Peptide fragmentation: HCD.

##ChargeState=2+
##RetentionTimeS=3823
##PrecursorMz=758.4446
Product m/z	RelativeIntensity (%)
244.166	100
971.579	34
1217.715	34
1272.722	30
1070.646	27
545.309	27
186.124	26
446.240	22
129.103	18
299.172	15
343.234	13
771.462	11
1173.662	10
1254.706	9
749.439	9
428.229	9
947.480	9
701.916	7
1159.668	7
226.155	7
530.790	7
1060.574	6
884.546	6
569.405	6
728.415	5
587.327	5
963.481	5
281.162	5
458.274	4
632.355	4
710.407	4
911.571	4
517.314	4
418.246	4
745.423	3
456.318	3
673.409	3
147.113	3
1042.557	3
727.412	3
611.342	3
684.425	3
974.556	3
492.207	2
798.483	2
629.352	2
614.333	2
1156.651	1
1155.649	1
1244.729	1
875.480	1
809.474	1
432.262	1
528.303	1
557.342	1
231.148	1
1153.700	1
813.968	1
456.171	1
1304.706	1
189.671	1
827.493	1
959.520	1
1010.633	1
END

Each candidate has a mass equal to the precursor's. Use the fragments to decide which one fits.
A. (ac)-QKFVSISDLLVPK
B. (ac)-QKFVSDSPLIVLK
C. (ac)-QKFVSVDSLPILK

A; (ac)-QKFVSISDLLVPK. Per candidate, the matched b and y ions number 22 for A, 9 for B and 9 for C.

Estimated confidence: 99%
Ions assigned:
- y1, 147.11
- y2, 244.17
- y3, 343.23
- y4, 456.32
- y5, 569.41
- y6, 684.43
- y7, 771.46
- y8, 884.55
- y9, 971.58
- y10, 1070.65
- y11, 1217.72
- y12 2+, 673.41
- b2, 299.17
- b3, 446.24
- b4, 545.31
- b6, 745.42
- b8, 947.48
- b9, 1060.57
- b9 2+, 530.79
- b10, 1173.66
- b10 2+, 587.33
- b11, 1272.72
- y1-H2O, 129.10
- y2-H2O, 226.16
- b2-H2O, 281.16
- b3-H2O, 428.23
- b5-H2O, 614.33
- b6-H2O, 727.41
- b9-H2O, 1042.56
- b10-H2O, 1155.65
- b11-H2O, 1254.71
- a3, 418.25
- a4, 517.31
- a11, 1244.73
- parent-H2O 2+, 749.44
- b10-H2O isotope, 1156.65